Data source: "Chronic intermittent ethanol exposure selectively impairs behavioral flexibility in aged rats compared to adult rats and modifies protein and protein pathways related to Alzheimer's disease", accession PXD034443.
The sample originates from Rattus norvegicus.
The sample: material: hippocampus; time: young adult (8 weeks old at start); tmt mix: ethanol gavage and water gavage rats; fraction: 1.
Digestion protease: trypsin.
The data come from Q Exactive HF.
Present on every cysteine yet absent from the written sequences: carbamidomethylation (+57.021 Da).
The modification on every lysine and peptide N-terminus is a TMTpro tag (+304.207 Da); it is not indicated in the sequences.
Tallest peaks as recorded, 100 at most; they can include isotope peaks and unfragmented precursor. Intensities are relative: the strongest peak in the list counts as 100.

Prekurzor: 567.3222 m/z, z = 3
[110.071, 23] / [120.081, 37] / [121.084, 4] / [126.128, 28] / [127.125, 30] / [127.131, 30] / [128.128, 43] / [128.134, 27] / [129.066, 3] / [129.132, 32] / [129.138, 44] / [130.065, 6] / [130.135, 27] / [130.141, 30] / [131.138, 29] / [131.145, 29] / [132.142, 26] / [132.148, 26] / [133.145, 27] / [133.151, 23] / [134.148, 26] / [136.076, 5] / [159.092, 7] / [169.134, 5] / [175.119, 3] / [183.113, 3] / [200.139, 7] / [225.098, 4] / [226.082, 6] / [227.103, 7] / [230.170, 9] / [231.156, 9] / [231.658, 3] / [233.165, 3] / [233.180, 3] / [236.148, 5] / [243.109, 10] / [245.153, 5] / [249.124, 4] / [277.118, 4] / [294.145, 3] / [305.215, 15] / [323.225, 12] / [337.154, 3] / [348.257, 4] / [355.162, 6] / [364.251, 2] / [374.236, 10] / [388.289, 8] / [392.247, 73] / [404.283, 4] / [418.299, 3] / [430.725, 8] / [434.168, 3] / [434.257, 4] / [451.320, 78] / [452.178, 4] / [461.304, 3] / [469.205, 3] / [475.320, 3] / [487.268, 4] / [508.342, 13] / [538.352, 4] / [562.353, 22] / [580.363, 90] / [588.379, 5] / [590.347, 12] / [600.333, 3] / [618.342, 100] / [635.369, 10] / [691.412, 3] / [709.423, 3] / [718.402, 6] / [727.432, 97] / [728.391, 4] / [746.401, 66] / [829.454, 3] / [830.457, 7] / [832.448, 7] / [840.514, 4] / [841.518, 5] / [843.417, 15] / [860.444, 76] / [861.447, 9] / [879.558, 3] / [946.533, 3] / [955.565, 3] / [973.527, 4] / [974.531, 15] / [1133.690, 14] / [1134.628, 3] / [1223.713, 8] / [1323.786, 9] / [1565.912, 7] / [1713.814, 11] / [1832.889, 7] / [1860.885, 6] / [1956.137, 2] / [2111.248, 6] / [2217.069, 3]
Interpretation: SPEQNLFEK (prob. 99%)
Modified residues: only the fixed ones; Calculated mass: 1698.9438 Da; Precursor mass error: +0.6 ppm; Intensity explained: 79%; Cleavages seen: 7 of 8; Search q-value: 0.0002; Species: Rattus norvegicus
Fragment matches: y1 at 451.320, y2 at 580.363, y3 at 727.432, y4 at 840.514, b1 at 392.247, b3 at 618.342, b4 at 746.401, b5 at 860.444, b6 at 973.527, y2-H2O at 562.353, y3-H2O at 709.423, b3-H2O at 600.333, b4-H2O at 728.391, b5-NH3 at 843.417, a1 at 364.251, a2 at 461.304, a3 at 590.347, a4 at 718.402, a5 at 832.448, int(PE) at 227.103, int(QN) at 243.109, int(FE-CO) at 249.124, int(FE) at 277.118, int(PEQ-H2O) at 337.154, int(PEQ) at 355.162, int(PEQN) at 469.205, immonium F at 120.081, tag ion at 305.215, reporter at 126.128, reporter at 127.125, reporter at 127.131, reporter at 128.128, reporter at 128.134, reporter at 129.132, reporter at 129.138, reporter at 130.135, reporter at 130.141, reporter at 131.138, reporter at 131.145, reporter at 132.142, reporter at 132.148, reporter at 133.145, reporter at 133.151, reporter at 134.148, immonium F iso1 at 121.084, b5 iso1 at 861.447